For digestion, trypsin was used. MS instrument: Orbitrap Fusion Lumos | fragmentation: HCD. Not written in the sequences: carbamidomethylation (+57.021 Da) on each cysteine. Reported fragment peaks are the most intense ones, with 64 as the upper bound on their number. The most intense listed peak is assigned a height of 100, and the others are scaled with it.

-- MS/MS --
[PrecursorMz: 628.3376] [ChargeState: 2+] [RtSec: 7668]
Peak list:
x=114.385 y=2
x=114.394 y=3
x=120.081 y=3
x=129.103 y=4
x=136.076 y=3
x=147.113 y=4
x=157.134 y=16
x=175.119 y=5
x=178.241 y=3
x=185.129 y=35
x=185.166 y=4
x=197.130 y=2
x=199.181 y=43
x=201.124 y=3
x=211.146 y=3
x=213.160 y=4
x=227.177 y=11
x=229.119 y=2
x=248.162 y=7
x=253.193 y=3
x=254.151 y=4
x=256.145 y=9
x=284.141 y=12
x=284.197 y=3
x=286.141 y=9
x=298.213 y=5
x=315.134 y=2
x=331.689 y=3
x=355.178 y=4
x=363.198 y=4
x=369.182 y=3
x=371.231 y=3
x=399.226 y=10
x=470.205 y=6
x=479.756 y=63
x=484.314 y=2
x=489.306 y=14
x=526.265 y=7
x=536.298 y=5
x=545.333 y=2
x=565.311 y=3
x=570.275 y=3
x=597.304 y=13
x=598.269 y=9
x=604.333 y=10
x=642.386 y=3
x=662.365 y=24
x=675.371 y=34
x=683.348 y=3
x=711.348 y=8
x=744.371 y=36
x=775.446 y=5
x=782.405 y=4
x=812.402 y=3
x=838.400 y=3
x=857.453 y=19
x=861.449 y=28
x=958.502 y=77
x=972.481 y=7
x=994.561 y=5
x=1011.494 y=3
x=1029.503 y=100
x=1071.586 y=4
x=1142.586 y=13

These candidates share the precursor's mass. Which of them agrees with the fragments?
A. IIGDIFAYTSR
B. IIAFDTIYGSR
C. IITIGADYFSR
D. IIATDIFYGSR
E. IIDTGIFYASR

Answer: A

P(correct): 99%
Ions assigned:
ion	m/z
y9	1029.503
a2	199.181
y6	744.371
y7	857.453
y5	597.304
y10	1142.586
b2	227.177
b4	399.226
internal IGD	286.141
y8	972.481
y4	526.265
y1	175.119
y3	363.198
imm F	120.081
y9-H2O	1011.494
imm Y	136.076
a4	371.231
b3	284.197
Apparently also in the isolation window: ALLPWADGAITK [z=2] - y1 147.113, b2 185.129, y2 248.162, b3 298.213, y5 489.306, y6 604.333, y7 675.371, y8 861.449, y9 958.502, y10 1071.586